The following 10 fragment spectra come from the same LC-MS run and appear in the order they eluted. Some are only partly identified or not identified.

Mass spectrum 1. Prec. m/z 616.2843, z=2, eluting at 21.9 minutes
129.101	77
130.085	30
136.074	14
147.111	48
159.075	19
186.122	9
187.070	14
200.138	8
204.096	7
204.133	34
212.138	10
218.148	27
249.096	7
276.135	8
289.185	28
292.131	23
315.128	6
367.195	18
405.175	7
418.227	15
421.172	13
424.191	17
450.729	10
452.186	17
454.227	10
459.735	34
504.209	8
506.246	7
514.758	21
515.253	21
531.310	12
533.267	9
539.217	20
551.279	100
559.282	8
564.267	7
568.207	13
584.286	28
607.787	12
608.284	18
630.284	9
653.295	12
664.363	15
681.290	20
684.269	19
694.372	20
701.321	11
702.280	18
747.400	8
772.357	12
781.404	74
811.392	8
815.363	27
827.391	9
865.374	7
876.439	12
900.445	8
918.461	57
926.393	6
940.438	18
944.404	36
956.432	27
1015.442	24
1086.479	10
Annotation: y1 +K (147.111), y2 +G (204.133), y3 +Y (367.195), y4 +S (454.227), y5 +P (551.279), y6 +I (664.363), y7 +M[Dioxidation] (827.391), y8 +E (956.432), b2 +M[Oxidation]K (276.135), b3 +E (405.175), b4 +M[Dioxidation] (568.207), b5 +I (681.290), b7 +PS (865.374), y1-H2O (129.101), y1-NH3 (130.085), y2-H2O (186.122), y5-H2O (533.267), b2-CH4SO (212.138), b4-CH4SO (504.209), a5 (653.295), parent-CH4SO(2+) (584.286), internal KEM[Dioxidation] (421.172), imm. Y (136.074)
Possible sequences:
  M[Oxidation]KEM[Dioxidation]IPSYGK | strong
Mods: oxidation on M1 and dioxidation on M4
Calculated mass: 1230.5624 Da
Bond coverage: 8 of 9

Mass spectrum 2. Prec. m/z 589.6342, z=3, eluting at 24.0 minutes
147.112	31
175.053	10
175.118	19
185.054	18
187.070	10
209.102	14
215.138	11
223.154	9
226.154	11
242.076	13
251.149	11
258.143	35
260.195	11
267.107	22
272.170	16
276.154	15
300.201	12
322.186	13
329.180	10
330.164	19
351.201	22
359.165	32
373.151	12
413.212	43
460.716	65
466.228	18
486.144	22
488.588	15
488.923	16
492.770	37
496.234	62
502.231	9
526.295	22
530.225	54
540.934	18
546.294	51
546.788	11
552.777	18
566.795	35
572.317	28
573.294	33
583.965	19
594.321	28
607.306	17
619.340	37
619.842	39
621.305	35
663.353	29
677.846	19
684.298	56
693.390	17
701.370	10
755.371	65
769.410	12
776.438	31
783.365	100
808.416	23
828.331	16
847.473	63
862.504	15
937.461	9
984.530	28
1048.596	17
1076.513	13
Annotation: y1 +K (147.112), y2 +E (276.154), y3 +H (413.212), y4 +I (526.295), y5 +H (663.353), y6 +I (776.438), y7 +A (847.473), y8 +H (984.530), y8(2+) (492.770), y11(2+) +PGV (619.340), b5 (530.225), b7 +PG (684.298), b8 +V (783.365), b9(2+) +H (460.716), b10(2+) +A (496.234), b11(2+) +I (552.777), b12(2+) +H (621.305), b13(2+) +I (677.846), y2-H2O (258.143), b5-CH4SO (466.228), a5 (502.231), a8 (755.371), parent-NH3(3+) (583.965), internal HA (209.102), internal IH-CO (223.154), internal IH (251.149), internal HE (267.107), internal HAI (322.186), y11(2+) 13C (619.842)
Possible sequences:
  M[Oxidation]TGLE[Dehydrated]PGVHAIHIHEK | weak
  M[Oxidation]T[Dehydrated]GLEPGVHAIHIHEK | very weak

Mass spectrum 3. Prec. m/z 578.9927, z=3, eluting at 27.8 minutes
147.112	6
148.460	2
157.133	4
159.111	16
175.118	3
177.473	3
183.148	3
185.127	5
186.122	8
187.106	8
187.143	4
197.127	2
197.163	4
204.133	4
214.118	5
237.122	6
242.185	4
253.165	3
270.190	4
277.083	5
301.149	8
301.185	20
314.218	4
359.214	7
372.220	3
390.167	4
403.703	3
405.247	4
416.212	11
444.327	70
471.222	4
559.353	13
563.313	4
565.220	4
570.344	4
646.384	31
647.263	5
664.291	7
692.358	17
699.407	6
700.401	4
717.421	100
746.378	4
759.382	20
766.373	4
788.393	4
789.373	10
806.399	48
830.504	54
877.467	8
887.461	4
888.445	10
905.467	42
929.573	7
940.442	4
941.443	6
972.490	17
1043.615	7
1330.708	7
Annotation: y1 +K (147.112), y3 +IR[Dimethyl] (444.327), y4 +D (559.353), y5 +S (646.384), y6 +A (717.421), y6(2+) (359.214), y7 +I (830.504), y8 +V (929.573), y9 +N (1043.615), b2 +KL (242.185), b3 +Y (405.247), b5 +GT (563.313), b6 +E (692.358), b7 +N (806.399), b7(2+) (403.703), b8 +V (905.467), y2-NH3 (314.218), y6-H2O (699.407), y6-NH3 (700.401), b7-H2O (788.393), b7-NH3 (789.373), b8-H2O (887.461), b8-NH3 (888.445), a8 (877.467), internal IA-CO (157.133), internal IA (185.127), internal NV-CO (186.122), internal NV (214.118)
Possible sequences:
  KLYGTENVIASDIR[Dimethyl]K | strong
Mods: dimethylation on R14
Calculated mass: 1733.9676 Da
Bond coverage: 11 of 14

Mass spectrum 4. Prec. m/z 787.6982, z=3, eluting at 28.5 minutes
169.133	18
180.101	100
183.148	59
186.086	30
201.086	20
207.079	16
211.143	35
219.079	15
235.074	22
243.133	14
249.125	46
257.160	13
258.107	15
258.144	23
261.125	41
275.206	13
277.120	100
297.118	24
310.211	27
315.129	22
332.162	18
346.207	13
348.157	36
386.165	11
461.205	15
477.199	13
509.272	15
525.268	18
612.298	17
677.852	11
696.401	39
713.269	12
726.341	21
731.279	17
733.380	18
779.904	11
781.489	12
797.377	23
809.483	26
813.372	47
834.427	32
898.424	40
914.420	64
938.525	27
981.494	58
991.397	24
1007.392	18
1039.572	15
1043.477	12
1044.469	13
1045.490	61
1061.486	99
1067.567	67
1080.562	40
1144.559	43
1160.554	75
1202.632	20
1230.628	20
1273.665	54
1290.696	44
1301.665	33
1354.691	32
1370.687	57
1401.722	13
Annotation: y2 +KK (275.206), y4 +SM[Dioxidation] (525.268), y5 +S (612.298), y6 +N (726.341), y7 +S (813.372), y8 +T (914.420), y9 +F (1061.486), y10 +V (1160.554), y12 +PI (1370.687), b2 +IM[Oxidation] (261.125), b3 +A (332.162), b4 +E (461.205), b9 (991.397), y9-H2O (1043.477), y9-NH3 (1044.469), internal AEG (258.107), internal EGQ-H2O (297.118), internal PIV (310.211), internal EGQ (315.129), internal AEGQ (386.165)
Possible sequences:
  IM[Oxidation]AEGQETDPIVFTSNSSM[Dioxidation]KK | strong
Mods: oxidation on M2 and dioxidation on M19
Calculated mass: 2360.0876 Da
Bond coverage: 12 of 20

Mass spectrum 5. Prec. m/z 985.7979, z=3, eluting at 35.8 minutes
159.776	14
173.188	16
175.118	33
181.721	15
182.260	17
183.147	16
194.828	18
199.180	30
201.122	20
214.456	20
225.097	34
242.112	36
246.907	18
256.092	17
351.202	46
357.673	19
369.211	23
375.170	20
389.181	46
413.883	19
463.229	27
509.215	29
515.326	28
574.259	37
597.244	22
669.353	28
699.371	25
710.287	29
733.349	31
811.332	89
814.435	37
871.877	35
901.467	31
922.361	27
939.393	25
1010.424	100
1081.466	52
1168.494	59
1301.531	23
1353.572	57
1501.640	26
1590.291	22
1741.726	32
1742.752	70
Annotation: y1 +R (175.118), y4 +GNM[Dioxidation] (509.215), y6 +NS (710.287), y7 +T (811.332), y8 +Q (939.393), y9 +A (1010.424), y10 +A (1081.466), y11 +S (1168.494), y13 +GQ (1353.572), y17 (1741.726), b7 (733.349), y8-NH3 (922.361), b7-CH4SO (669.353), internal PGS (242.112), internal PGIT (369.211), internal GM[Oxidation]LA (389.181), internal PGSFGQ (574.259)
Possible sequences:
  DTKGM[Oxidation]LAPGITLPGSFGQSAAQTNSGNM[Dioxidation]R | very weak

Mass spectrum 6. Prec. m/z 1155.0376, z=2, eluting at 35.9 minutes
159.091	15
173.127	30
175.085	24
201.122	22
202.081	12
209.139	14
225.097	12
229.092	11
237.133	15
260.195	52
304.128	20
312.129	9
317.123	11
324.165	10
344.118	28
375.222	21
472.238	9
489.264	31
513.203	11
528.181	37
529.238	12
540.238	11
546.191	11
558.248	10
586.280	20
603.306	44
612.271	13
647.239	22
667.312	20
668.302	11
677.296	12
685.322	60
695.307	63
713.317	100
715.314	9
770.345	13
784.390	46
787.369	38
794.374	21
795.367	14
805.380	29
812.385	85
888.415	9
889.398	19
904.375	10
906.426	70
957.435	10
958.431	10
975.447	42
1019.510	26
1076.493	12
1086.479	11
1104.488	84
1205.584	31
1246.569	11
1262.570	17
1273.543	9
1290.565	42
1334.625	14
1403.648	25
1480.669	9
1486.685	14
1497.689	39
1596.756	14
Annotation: y2 +LK (260.195), y3 +D (375.222), y4 +N (489.264), y5 +N (603.306), y6 +W[Oxidation] (805.380), y7 +T (906.426), y8 +I (1019.510), y9 +W (1205.584), y10 +E (1334.625), y11 +Y (1497.689), y12 +V (1596.756), b2 +SL (201.122), b7 (713.317), b8 +V (812.385), b9 +Y (975.447), b10 +E (1104.488), b11 +W (1290.565), b12 +I (1403.648), y4-NH3 (472.238), y5-NH3 (586.280), y6-H2O (787.369), y7-H2O (888.415), y7-NH3 (889.398), y11-NH3 (1480.669), b6-H2O (558.248), b7-H2O (695.307), b8-H2O (794.374), b9-H2O (957.435), b10-H2O (1086.479), b11-NH3 (1273.543), b13-H2O (1486.685), a2 (173.127), a7 (685.322), a8 (784.390), a10 (1076.493), a11 (1262.570), internal SN (202.081), internal HV-CO (209.139), internal SH (225.097), internal NN (229.092), internal HV (237.133), internal TW[Oxidation] (304.128), internal SSH (312.129), internal W[Oxidation]N (317.123), internal SHV (324.165), internal NND (344.118), internal HVYE (529.238), internal W[Oxidation]NND (546.191), imm. W (159.091), b9-H2O 13C (958.431)
Possible sequences:
  SLSNSSHVYEWITW[Oxidation]NNDLK | moderate

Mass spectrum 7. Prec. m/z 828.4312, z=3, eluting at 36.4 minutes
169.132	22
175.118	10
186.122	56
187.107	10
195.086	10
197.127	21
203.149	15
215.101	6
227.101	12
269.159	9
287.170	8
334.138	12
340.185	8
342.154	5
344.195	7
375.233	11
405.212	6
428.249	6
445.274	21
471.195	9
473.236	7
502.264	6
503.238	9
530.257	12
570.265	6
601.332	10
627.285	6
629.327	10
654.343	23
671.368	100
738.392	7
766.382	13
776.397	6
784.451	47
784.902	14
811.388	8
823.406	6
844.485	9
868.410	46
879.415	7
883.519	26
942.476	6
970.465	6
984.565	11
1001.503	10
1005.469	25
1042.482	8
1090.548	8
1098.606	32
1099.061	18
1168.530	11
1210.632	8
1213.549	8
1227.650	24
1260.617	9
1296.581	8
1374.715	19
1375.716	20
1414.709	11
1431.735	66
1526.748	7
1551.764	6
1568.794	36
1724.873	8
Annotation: y1 +R[Dimethyl] (203.149), y3 +LE (445.274), y5 +PE (671.368), y6 +I (784.451), y7 +V (883.519), y8 +T (984.565), y9 +N (1098.606), y10 +E (1227.650), y11 +F (1374.715), y12 +G (1431.735), y13 +H (1568.794), y13(2+) (784.902), y15 +GV (1724.873), y19(2+) (1099.061), b3 +TGK (287.170), y1-NH3 (186.122), y3-NH3 (428.249), y5-NH3 (654.343), y10-NH3 (1210.632), y12-NH3 (1414.709), y13-NH3 (1551.764), y19-NH3(2+) (1090.548), b3-H2O (269.159), internal PV-CO (169.132), internal HG (195.086), internal PV (197.127), internal PE (227.101), internal FEG (334.138), internal IPE (340.185), internal HGF (342.154), internal PVF (344.195), internal HGFE (471.195), internal PVFE (473.236), internal PVFEG (530.257), internal PVFEGV (629.327), y11 13C (1375.716)
Possible sequences:
  TGKPVFEGVHGFENTVIPELER[Dimethyl] | strong
Mods: dimethylation on R22
Calculated mass: 2482.2856 Da
Bond coverage: 13 of 21

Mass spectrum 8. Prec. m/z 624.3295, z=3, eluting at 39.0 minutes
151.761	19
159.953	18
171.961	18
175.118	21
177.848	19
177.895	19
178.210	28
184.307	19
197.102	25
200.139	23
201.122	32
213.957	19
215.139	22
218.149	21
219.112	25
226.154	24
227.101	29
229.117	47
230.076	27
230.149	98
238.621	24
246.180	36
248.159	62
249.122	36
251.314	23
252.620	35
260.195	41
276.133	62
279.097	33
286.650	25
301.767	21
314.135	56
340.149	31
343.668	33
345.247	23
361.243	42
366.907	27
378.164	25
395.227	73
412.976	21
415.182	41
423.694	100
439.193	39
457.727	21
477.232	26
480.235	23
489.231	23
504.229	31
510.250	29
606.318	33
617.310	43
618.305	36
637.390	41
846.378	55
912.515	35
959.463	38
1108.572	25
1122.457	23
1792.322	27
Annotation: y2 +KL (260.195), y3 +T (361.243), y5 +YI (637.390), y7 +FQ (912.515), b4 (504.229), b4(2+) (252.620), b5 +L (617.310), b7 +NN[Deamidated] (846.378), b7(2+) (423.694), b8 +I (959.463), b8(2+) (480.235), b7-NH3(2+) (415.182), internal FQY (439.193)
Possible sequences:
  HTHQLNN[Deamidated]IFQYITKL | weak
  HTHQLN[Deamidated]NIFQYITKL | very weak

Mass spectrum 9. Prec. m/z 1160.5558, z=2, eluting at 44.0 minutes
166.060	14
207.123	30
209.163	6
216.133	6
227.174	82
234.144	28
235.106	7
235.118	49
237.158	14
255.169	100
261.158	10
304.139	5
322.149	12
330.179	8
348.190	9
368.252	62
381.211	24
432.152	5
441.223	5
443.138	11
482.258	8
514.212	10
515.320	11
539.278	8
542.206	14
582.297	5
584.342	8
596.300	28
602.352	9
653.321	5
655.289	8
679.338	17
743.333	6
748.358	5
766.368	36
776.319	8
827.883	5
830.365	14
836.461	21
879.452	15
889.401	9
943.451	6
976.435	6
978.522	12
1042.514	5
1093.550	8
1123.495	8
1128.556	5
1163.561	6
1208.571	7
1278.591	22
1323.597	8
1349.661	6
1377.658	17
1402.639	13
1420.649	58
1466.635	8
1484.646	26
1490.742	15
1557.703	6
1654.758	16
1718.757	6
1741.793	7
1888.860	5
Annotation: y2 +SK (234.144), y3 +F (381.211), y4 +T (482.258), y5 +G (539.278), y6 +G (596.300), y7 +M[Oxidation] (743.333), y8 +S (830.365), y9 +I (943.451), y10 +V (1042.514), y14 (1484.646), y16 +PH (1718.757), b2 +[Acetyl]-VI (255.169), b3 +L (368.252), b4 +F (515.320), b5 +S (602.352), b7 +PH (836.461), b10 +PDD (1163.561), b11 +D (1278.591), b12 +V (1377.658), b13 +I (1490.742), y2-H2O (216.133), y7-CH4SO (679.338), y8-CH4SO (766.368), y9-CH4SO (879.452), y10-CH4SO (978.522), y11-CH4SO (1093.550), y12-CH4SO (1208.571), y13-CH4SO (1323.597), y14-CH4SO (1420.649), y14-H2O (1466.635), y15-CH4SO (1557.703), y16-CH4SO (1654.758), y17-CH4SO (1741.793), y18-CH4SO (1888.860), b2-H2O (237.158), b5-H2O (584.342), a2 (227.174), a12 (1349.661), parent-CH4SO(2+) (1128.556), internal PH-CO (207.123), internal FS (235.106), internal PH (235.118), internal LF (261.158), internal SPH-H2O (304.139), internal SPH (322.149), internal LFS-H2O (330.179), internal LFS (348.190), internal PDDD (443.138), internal PDDDV (542.206), internal PDDDVI (655.289)
Possible sequences:
  [Acetyl]-VILFSPHPDDDVISM[Oxidation]GGTFSK | strong
Mods: acetylation on the N-terminus and oxidation on M15
Calculated mass: 2319.1093 Da
Bond coverage: 15 of 20

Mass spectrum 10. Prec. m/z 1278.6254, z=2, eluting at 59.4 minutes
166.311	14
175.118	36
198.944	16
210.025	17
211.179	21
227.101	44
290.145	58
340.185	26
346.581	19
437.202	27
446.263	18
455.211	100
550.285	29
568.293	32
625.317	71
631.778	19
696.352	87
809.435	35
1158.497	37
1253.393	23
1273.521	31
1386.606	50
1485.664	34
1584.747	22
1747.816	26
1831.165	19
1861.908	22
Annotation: y1 +R (175.118), y2 +D (290.145), y9 (1158.497), y10 +D (1273.521), y11 +I (1386.606), y12 +V (1485.664), y13 +V (1584.747), y14 +Y (1747.816), b2 +[Delta:H(2)C(2)]-EA (227.101), b3 +L (340.185), b4 +D (455.211), b5 +L (568.293), b6 +G (625.317), b7 +A (696.352), b8 +L (809.435), b4-H2O (437.202), b5-H2O (550.285)
Possible sequences:
  [Delta:H(2)C(2)]-EALDLGALYVVIDNESYFIDDR | strong
Mods: an acetaldehyde adduct on the N-terminus
Calculated mass: 2555.2431 Da
Bond coverage: 14 of 21

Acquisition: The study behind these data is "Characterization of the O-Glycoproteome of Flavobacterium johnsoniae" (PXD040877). The sample material stems from Flavobacterium johnsoniae UW101. Recorded for this sample: strain: UW101; material: soluble fraction; extract: SDS-PAGE gel bands, trypsin digest. The protein sample was treated with trypsin for digestion. The instrument in this experiment was Orbitrap Fusion Lumos.